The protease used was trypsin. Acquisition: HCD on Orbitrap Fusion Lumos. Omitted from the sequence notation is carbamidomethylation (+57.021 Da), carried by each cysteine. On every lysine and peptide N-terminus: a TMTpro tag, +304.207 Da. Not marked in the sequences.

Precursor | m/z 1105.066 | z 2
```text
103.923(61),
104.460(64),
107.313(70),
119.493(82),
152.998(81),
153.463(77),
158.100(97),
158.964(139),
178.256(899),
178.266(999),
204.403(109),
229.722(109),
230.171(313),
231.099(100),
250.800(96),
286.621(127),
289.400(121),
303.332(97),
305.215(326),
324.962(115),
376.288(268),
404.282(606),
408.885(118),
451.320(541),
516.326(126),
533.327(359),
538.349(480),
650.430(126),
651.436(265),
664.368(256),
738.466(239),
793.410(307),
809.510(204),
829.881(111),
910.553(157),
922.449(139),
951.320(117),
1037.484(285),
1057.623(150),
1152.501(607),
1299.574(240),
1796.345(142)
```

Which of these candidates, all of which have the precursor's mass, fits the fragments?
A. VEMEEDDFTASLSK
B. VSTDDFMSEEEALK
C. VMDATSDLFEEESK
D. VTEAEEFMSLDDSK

The answer is VEMEEDDFTASLSK, option A.

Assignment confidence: firm
Peak annotations: cleaved tag 305.215; a1 376.288; b1 404.282; y1 451.320; b2 533.327; y2 538.349; y3 651.436; b3 664.368; y4 738.466; b4 793.410; y5 809.510; y6 910.553; b5 922.449; b6 1037.484; y7 1057.623; b7 1152.501; b8 1299.574